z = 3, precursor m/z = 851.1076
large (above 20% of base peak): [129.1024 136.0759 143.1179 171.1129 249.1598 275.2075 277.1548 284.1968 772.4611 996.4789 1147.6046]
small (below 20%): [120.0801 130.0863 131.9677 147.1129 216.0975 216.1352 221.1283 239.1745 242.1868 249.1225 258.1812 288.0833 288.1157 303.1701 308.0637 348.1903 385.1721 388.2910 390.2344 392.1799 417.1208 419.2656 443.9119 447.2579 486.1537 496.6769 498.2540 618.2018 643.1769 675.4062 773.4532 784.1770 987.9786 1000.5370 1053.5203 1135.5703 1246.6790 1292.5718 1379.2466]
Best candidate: AVIYLDGDENSKVFNNPSAELKK [very high]
Chemical formula: C113H179N29O38 | Monoisotopic mass: 2550.2966 Da | Precursor error: +1.7 ppm | Bond coverage: 12 of 22 | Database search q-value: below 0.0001 | Measured neutral mass: 2550.301 Da | Residues whose order the peaks leave open: A1-V2, D6-K12, S18-E20
Fragment ions: Imm-F (120.0801), y1-H2O (129.1024), y1-NH3 (130.0863), Imm-Y (136.0759), a2 (143.1179), y1 (147.1129), b2 (171.1129), int SK (216.1352), int LK (242.1868), int IY-CO (249.1598), y2-NH3 (258.1812), y2 (275.2075), int IY (277.1548), b3 (284.1968), int DGD (288.0833), int PSAE (385.1721), y3 (388.2910), int YLD (392.1799), a4 (419.2656), b4 (447.2579), int PSAEL (498.2540), y6 (675.4062), y7 (772.4611), y18-NH3++ (987.9786), y18++ (996.4789), y9 (1000.5370), y10 (1147.6046), y11 (1246.6790)

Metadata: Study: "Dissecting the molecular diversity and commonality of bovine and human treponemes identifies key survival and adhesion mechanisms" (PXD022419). Digestion: trypsin. MS used: Q Exactive.